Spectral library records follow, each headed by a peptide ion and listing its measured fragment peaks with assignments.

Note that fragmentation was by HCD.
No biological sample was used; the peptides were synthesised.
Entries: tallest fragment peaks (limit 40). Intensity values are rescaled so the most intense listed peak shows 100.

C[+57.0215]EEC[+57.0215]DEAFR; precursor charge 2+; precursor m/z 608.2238
```text
mz[102.055] = 4 [imm E]
mz[116.016] = 4
mz[133.043] = 30 [a1]
mz[144.012] = 5
mz[161.038] = 4
mz[171.076] = 8
mz[175.119] = 19 [y1]
mz[181.060] = 5
mz[199.053] = 16
mz[199.071] = 15
mz[227.049] = 7
mz[244.075] = 8
mz[245.058] = 4
mz[262.085] = 55 [a2]
mz[272.070] = 9 [b2-H2O]
mz[273.053] = 9
mz[290.080] = 46 [b2]
mz[305.161] = 4 [y2-NH3]
mz[322.188] = 13 [y2]
mz[387.097] = 4 [int(EC[+57.0215]D-H2O)]
mz[393.224] = 23 [y3]
mz[401.111] = 5 [b3-H2O]
mz[405.109] = 4 [int(EC[+57.0215]D)]
mz[419.123] = 17 [b3]
mz[476.734] = 5
mz[504.255] = 5 [y4-H2O]
mz[516.138] = 4
mz[522.268] = 32 [y4]
mz[535.703] = 4
mz[568.790] = 14
mz[598.806] = 4
mz[599.218] = 14 [parent-H2O²⁺]
mz[599.307] = 5
mz[637.295] = 38 [y5]
mz[797.324] = 59 [y6]
mz[908.356] = 19 [y7-H2O]
mz[926.367] = 100 [y7]
mz[1037.399] = 11 [y8-H2O]
mz[1038.389] = 5 [y8-NH3]
mz[1055.408] = 20 [y8]
```
Confidence in the match: 99%

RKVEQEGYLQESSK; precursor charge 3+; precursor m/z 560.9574
```text
mz[129.066] = 15
mz[129.103] = 36 [y1-H2O]
mz[130.087] = 18 [y1-NH3]
mz[136.076] = 100 [imm Y]
mz[147.113] = 30 [y1]
mz[193.097] = 24
mz[211.648] = 13
mz[216.135] = 12 [y2-H2O]
mz[234.142] = 32 [y2]
mz[240.098] = 25 [int(EQ-H2O)]
mz[241.081] = 21
mz[242.150] = 27 [int(LQ)]
mz[249.161] = 13
mz[258.109] = 29 [int(EQ)]
mz[265.674] = 20
mz[321.177] = 71 [y3]
mz[356.277] = 17 [a3]
mz[363.202] = 22
mz[384.272] = 17 [b3]
mz[396.236] = 34
mz[414.223] = 15 [b7²⁺]
mz[432.214] = 28 [y4-H2O]
mz[450.220] = 58 [y4]
mz[464.238] = 12
mz[467.310] = 23
mz[473.246] = 31
mz[481.757] = 34
mz[485.320] = 16 [a4]
mz[487.245] = 14 [b8-NH3²⁺]
mz[495.305] = 44 [b4-H2O]
mz[513.315] = 39 [b4]
mz[578.278] = 57 [y5]
mz[624.349] = 16 [b5-NH3]
mz[641.374] = 24 [b5]
mz[691.363] = 77 [y6]
mz[827.438] = 27 [b7]
mz[854.428] = 18 [y7]
mz[911.448] = 39 [y8]
mz[962.507] = 15 [a8]
mz[990.501] = 14 [b8]
```
Confidence in the match: 99%

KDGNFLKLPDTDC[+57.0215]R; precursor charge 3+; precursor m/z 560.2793
```text
mz[120.081] = 6 [imm F]
mz[129.102] = 85
mz[133.043] = 8 [imm C(cam)]
mz[162.022] = 6
mz[175.119] = 6 [y1]
mz[179.049] = 28
mz[185.092] = 5 [int(PD-CO)]
mz[197.165] = 7
mz[199.181] = 7
mz[213.087] = 9 [int(PD)]
mz[242.186] = 7 [int(LK)]
mz[276.065] = 5 [int(DC[+57.0215])]
mz[287.099] = 13 [int(DGN)]
mz[294.076] = 21
mz[318.123] = 7 [y2-NH3]
mz[319.141] = 10 [int(GNF)]
mz[335.150] = 89 [y2]
mz[382.156] = 30 [y6²⁺]
mz[398.167] = 9 [b4-NH3]
mz[406.173] = 6
mz[415.194] = 5 [b4]
mz[429.162] = 9 [int(PDTD)]
mz[434.168] = 10 [int(DGNF)]
mz[502.229] = 6
mz[545.236] = 13 [b5-NH3]
mz[551.225] = 44 [y4]
mz[562.263] = 10 [b5]
mz[630.326] = 7
mz[647.352] = 10 [a6]
mz[658.321] = 11 [b6-NH3]
mz[666.252] = 30 [y5]
mz[675.346] = 21 [b6]
mz[692.374] = 5
mz[712.423] = 6
mz[763.305] = 100 [y6]
mz[770.421] = 8
mz[788.432] = 9
mz[803.442] = 11 [b7]
mz[876.390] = 17 [y7]
mz[1004.485] = 8 [y8]
```
Confidence in the match: 99%